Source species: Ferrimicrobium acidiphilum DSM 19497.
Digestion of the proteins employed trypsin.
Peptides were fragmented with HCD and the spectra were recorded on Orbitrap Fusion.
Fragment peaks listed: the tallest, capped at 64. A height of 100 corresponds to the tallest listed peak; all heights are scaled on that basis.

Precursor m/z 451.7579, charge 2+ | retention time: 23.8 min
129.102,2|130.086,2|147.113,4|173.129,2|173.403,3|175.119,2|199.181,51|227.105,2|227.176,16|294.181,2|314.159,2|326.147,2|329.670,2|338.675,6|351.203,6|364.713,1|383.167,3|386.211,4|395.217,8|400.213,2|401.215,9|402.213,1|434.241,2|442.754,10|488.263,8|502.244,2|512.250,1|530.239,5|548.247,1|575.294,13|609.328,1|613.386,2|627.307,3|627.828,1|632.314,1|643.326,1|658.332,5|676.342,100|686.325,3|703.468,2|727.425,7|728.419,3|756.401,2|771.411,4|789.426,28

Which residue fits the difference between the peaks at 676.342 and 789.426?
The interval measures 113.084 and matches leucine or isoleucine (L/I), residue mass 113.084.

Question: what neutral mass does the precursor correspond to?
901.501 Da. Working: subtract the proton mass 1.00728 from the m/z, then multiply by 2.

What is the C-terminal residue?
It is lysine (K).

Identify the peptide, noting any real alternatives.
LLTSHGFK - 0.99

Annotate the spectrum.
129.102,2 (y1-H2O)|130.086,2 (y1-NH3)|147.113,4 (y1)|173.129,2 (?)|173.403,3 (?)|175.119,2 (?)|199.181,51 (a2)|227.105,2 (?)|227.176,16 (b2)|294.181,2 (y2)|314.159,2 (?)|326.147,2 (TSH internal)|329.670,2 (y6-H2O^2+)|338.675,6 (y6^2+)|351.203,6 (y3)|364.713,1 (?)|383.167,3 (TSHG internal)|386.211,4 (y7-H2O^2+)|395.217,8 (y7^2+)|400.213,2 (?)|401.215,9 (?)|402.213,1 (?)|434.241,2 (?)|442.754,10 (p-H2O^2+)|488.263,8 (y4)|502.244,2 (?)|512.250,1 (?)|530.239,5 (?)|548.247,1 (?)|575.294,13 (y5)|609.328,1 (?)|613.386,2 (?)|627.307,3 (?)|627.828,1 (?)|632.314,1 (?)|643.326,1 (?)|658.332,5 (y6-H2O)|676.342,100 (y6)|686.325,3 (?)|703.468,2 (?)|727.425,7 (?)|728.419,3 (?)|756.401,2 (b7)|771.411,4 (y7-H2O)|789.426,28 (y7)

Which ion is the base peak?
It is y6 at m/z 676.342: the last 6 residues (TSHGFK), charge 1+.